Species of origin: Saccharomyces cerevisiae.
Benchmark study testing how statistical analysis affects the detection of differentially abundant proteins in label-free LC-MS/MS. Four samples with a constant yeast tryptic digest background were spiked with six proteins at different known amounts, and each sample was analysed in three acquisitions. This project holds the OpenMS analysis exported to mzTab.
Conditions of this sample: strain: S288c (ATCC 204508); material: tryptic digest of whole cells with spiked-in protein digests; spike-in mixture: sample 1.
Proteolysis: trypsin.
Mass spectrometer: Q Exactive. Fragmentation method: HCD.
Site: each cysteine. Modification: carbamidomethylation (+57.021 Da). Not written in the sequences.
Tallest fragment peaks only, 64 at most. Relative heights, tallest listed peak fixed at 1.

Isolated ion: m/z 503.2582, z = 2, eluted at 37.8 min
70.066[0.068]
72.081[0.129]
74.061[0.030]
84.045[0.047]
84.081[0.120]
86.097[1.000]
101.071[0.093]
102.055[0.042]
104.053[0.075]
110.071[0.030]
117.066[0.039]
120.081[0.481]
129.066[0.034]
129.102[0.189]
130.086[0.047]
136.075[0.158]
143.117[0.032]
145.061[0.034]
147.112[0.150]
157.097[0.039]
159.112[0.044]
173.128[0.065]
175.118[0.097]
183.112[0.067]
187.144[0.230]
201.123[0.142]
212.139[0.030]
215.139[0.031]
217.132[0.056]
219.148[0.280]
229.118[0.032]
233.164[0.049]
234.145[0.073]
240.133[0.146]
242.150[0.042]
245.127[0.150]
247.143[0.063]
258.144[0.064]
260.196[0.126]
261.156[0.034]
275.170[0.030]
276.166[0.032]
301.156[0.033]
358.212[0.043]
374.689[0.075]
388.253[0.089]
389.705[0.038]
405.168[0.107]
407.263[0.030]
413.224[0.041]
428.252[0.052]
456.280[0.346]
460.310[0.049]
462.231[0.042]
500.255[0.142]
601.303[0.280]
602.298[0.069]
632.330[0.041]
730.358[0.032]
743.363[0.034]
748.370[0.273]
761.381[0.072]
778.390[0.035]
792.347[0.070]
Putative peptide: GSIFTSHTR 0.99
Modified residues: none; Chemical formula: C43H68N14O14; Share of listed intensity explained: 46%; Backbone bonds with an ion: 7 of 8; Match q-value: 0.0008; Source protein: Large ribosomal subunit protein uL2B (RPL2B, P0CX46); Protein positions: 13-21; Precursor neutral mass: 1004.502 Da; Specificity: one end was not made by the enzyme
Matched peaks:
74.061: T immonium
86.097: L/I immonium
110.071: H immonium
117.066: a2
120.081: F immonium
145.061: b2
173.128: int(SI-CO)
175.118: y1
183.112: int(SI-H2O)
201.123: int(SI)
240.133: b3-H2O
258.144: b3
276.166: y2
301.156: y5++
374.689: y6++
413.224: y3
500.255: y4
601.303: y5
748.370: y6